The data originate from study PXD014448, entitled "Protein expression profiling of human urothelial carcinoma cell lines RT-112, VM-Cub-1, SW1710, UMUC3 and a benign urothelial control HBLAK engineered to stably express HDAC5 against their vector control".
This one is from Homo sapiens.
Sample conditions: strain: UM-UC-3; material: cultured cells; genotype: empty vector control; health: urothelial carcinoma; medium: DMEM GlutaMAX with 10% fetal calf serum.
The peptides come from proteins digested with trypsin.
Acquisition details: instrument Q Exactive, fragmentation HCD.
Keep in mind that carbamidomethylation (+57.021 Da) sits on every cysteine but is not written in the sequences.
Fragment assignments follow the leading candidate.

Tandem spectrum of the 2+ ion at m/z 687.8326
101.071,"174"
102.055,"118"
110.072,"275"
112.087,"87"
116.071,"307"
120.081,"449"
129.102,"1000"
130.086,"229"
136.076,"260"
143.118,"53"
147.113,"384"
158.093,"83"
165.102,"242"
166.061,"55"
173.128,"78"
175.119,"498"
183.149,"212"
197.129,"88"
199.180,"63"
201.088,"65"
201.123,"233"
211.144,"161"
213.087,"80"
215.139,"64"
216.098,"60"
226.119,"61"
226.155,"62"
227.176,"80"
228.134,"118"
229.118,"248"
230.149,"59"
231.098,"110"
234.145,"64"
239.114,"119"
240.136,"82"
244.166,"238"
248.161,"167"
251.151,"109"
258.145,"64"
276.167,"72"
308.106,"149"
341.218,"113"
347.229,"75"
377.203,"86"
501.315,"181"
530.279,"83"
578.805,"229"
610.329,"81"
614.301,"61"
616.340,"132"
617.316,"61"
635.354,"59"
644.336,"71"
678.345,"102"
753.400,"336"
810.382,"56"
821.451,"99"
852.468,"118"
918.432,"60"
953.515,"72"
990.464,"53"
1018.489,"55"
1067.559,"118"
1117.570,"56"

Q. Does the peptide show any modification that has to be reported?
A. No.

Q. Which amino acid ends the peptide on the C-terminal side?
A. Residue: arginine (R).

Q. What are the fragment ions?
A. 110.072 imm H | 112.087 imm R-NH3 | 120.081 imm F | 158.093 y1-NH3 | 175.119 y1 | 308.106 b2 | 377.203 y6(2+) | 501.315 y4 | 614.301 y10(2+) | 616.340 y5 | 753.400 y6 | 852.468 y7 | 953.515 y8 | 1067.559 y9

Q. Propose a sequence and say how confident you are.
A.
1) FCNTVHDIVNR (99%)

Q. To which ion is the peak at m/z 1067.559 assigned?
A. For m/z 1067.559, the assignment is y9: the last 9 residues (NTVHDIVNR), charge 1+.